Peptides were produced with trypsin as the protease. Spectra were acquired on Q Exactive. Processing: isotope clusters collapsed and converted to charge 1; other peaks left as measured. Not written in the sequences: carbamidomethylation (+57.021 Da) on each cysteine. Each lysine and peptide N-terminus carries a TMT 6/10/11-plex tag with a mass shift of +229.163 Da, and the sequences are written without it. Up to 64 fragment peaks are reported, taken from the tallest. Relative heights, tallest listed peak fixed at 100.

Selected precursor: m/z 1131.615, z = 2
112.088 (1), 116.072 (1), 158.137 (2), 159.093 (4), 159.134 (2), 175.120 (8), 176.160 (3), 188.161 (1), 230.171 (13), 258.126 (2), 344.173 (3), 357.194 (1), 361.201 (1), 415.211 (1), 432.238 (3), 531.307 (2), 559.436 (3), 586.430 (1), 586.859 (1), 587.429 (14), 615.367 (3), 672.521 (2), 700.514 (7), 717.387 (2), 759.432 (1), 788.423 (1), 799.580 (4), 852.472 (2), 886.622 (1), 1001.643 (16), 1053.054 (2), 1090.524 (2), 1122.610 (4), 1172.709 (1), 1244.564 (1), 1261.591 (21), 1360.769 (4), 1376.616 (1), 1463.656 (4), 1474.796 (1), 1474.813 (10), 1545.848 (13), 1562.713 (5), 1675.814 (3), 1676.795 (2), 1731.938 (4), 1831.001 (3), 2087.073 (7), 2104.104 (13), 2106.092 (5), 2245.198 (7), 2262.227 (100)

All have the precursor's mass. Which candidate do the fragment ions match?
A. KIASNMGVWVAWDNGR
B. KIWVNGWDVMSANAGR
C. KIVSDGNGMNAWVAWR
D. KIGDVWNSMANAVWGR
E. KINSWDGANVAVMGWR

C fits best. Tally of matched b and y ions: 5 for A, 6 for B, 24 for C, 5 for D and 6 for E.

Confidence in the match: 0.99
Ions assigned: 112.088: imm. R-NH3, 159.093: imm. W, 175.120: y1, 230.171: whole tag, 258.126: internal AW, 344.173: y2-NH3, 357.194: internal AWV, 361.201: y2, 415.211: y3-NH3, 432.238: y3, 531.307: y4, 559.436: a1, 587.429: b1, 615.367: b8(2+), 672.521: a2, 700.514: b2, 717.387: y5, 788.423: y6, 799.580: b3, 886.622: b4, 1001.643: b5, 1090.524: y9, 1122.610: prec-H2O(2+), 1172.709: b7, 1244.564: y11-NH3, 1261.591: y11, 1360.769: b9, 1376.616: y12, 1463.656: y13, 1474.813: b10, 1545.848: b11, 1562.713: y14, 1675.814: y15, 1731.938: b12, 1831.001: b13, 2262.227: prec